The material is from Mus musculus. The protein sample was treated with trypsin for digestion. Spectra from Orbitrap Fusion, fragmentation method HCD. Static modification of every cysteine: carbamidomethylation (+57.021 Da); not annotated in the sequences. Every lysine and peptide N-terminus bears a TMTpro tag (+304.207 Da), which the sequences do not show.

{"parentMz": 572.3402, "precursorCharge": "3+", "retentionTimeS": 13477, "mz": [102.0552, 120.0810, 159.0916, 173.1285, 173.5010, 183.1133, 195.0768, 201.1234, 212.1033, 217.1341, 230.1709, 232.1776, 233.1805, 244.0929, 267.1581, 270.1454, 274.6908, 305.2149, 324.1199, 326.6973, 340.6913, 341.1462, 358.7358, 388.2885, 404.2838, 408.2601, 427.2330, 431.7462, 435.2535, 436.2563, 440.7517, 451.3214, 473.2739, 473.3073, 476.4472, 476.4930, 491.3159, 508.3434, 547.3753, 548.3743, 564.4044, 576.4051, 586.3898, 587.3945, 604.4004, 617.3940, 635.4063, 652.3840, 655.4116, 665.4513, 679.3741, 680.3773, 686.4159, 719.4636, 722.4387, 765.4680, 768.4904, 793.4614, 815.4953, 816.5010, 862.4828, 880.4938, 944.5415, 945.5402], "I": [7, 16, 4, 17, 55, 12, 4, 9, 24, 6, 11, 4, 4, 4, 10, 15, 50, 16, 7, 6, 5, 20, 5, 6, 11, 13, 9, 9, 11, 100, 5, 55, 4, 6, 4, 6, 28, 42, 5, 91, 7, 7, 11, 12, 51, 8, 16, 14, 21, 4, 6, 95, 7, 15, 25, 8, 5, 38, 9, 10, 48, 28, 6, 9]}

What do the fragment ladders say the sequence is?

Precursor m/z 572.3402, charge 3+, neutral mass 1713.999 Da.

y-ion series, C-terminus onward, starting at 19.018 (water plus a proton):
y1 451.3214: +432.3036 = K(+304.21)
y2 548.3743: +97.0529 = P
y3 635.4063: +87.0320 = S
y4 722.4387: +87.0324 = S
From the last y ion to the whole peptide (MH+): 992.57 = residues not identified by this step

From a start of one proton (1.007), the b ions read from the N-terminal end:
b1 436.2563: +435.2490 = M with the terminal +304.21
b3 680.3773: +244.1210 = a gap that may be F + P, or L/I + M (this step gives no order)
b4 793.4614: +113.0841 = L/I
b5 880.4938: +87.0324 = S

b 880.4938 plus y 722.4387 differs from the neutral mass plus two protons by 113.08 = L/I

That gives M<gap 244.1210>LSLSSPK; these steps do not settle the rest. L = Leu or Ile.

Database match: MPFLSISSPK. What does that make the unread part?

The gap of 244.1210 is PF, calculated 244.121.
Calculated mass 1713.998 Da; observed 1713.999 Da.

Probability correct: 99%
Fragment ions: 436.2563: b1, 680.3773: b3, 548.3743: y2, 451.3214: y1, 274.6908: y2^2+, 862.4828: b5-H2O, 793.4614: b4, 880.4938: b5, 722.4387: y4, 173.1285: internal LS-CO, 305.2149: whole tag, 120.0810: imm. F, 635.4063: y3, 652.3840: a3, 408.2601: a1, 183.1133: internal LS-H2O, 201.1234: internal LS, 765.4680: a4, 617.3940: y3-H2O